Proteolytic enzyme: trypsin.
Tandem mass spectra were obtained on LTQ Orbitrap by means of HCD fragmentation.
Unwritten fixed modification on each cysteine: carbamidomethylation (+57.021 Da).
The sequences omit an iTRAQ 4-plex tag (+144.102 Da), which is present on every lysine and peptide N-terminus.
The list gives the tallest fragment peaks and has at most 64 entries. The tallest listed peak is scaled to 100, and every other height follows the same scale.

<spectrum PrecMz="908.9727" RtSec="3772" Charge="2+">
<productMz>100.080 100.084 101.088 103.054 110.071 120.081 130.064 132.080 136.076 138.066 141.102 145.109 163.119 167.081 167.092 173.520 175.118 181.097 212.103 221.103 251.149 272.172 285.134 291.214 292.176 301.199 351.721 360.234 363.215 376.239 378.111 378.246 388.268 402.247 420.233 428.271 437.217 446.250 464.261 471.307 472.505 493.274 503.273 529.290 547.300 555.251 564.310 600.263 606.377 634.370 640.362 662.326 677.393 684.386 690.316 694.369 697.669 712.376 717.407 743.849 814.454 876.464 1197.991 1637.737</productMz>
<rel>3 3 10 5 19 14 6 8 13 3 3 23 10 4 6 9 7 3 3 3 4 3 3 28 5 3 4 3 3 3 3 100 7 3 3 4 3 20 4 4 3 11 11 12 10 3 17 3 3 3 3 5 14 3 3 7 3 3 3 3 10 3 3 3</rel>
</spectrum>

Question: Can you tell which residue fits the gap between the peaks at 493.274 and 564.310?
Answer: Gap 71.036: alanine (A), residue mass 71.037.

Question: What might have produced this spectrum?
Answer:
1) FATTFYQHLADSK - confident, 99%

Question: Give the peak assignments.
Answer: {"110.071": "imm H", "120.081": "imm F", "136.076": "imm Y", "145.109": "cleaved tag", "251.149": "internal HL", "291.214": "y1", "292.176": "b1", "360.234": "y2-H2O", "363.215": "b2", "378.246": "y2", "446.250": "b3-H2O", "464.261": "b3", "493.274": "y3", "547.300": "b4-H2O", "564.310": "y4", "677.393": "y5", "684.386": "a5", "694.369": "b5-H2O", "712.376": "b5", "814.454": "y6"}

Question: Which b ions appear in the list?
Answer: b1, b2, b3 and b5.

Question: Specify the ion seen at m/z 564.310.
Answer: m/z: 564.310 | Ion: y4 | Description: the last 4 residues (ADSK), charge 1+

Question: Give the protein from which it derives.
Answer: Antithrombin-III (SERPINC1, P01008), residues 90 to 102.